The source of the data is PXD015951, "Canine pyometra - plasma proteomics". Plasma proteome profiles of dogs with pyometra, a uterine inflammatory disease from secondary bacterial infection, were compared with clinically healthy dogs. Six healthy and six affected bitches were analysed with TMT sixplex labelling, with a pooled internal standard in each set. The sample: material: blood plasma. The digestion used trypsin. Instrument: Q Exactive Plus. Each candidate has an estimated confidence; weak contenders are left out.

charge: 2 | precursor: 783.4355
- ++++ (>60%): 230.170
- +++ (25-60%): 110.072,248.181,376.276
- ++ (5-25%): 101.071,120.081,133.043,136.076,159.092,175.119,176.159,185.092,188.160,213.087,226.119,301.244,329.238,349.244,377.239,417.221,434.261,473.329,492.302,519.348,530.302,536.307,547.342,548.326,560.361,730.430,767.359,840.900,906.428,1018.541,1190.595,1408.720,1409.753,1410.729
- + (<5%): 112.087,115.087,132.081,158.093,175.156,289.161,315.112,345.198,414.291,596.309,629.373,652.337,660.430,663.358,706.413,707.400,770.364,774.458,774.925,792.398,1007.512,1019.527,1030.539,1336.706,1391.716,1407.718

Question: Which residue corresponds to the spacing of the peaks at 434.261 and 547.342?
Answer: A residue mass of 113.084, that of leucine or isoleucine (L/I), matches the observed gap of 113.081.

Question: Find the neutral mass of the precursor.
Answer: Applying (m/z − 1.00728) × 2 yields 1564.856 Da.

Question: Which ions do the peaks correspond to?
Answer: imm F (120.081), cleaved tag (230.170), a1 (349.244), y1 (376.276), b1 (377.239), b2 (434.261), a3 (519.348), b3 (547.342), y3 (548.326), b4 (660.430), y4 (663.358), b5 (774.458), prec-17^2+ (774.925), y5 (792.398), y6 (906.428), b7 (1018.541), y7 (1019.527), b9 (1190.595)

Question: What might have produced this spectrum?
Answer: [TMT6plex]-FGLLNEN[Deamidated]GDK[TMT6plex] (prob. 0.99)

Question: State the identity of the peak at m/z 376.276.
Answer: You are looking at y1 at m/z 376.276, which corresponds to the last residue (K), charge 1+.

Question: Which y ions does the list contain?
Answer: y1, y3, y4, y5, y6 and y7.

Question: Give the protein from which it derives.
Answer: C4a anaphylatoxin (LOC481722, A0A8P0PB17), residues 436 to 445 (not unique: other genes encoding it, 1).

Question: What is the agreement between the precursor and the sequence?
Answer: A theoretical m/z of 783.4324 puts the error at +3.9 ppm.